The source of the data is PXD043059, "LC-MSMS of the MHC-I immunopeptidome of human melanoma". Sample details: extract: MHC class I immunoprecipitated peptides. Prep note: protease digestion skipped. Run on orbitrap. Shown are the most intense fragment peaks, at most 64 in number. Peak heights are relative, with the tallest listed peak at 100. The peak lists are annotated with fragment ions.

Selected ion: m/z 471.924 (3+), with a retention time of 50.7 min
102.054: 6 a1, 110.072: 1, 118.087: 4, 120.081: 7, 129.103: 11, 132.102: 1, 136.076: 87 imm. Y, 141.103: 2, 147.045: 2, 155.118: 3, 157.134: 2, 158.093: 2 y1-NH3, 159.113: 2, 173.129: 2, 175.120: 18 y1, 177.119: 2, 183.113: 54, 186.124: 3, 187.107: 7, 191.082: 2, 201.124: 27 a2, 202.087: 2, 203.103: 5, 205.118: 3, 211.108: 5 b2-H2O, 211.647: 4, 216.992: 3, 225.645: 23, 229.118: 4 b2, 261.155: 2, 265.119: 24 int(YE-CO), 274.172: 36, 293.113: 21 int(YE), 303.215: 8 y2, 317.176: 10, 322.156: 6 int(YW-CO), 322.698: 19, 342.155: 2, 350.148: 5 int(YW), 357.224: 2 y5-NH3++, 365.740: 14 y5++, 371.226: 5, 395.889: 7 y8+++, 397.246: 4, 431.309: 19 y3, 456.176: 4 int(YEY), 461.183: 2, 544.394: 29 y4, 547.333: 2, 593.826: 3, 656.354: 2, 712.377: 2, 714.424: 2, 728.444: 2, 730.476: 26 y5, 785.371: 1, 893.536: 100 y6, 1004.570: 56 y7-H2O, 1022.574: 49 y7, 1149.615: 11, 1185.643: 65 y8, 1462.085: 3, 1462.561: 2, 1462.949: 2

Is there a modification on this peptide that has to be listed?
None to report.

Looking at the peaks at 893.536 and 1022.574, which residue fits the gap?
gap=129.038; residue=glutamate (E); residue mass=129.043

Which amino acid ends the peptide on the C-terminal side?
R (arginine).

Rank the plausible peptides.
* EVYEYWIKKR (prob. 99%)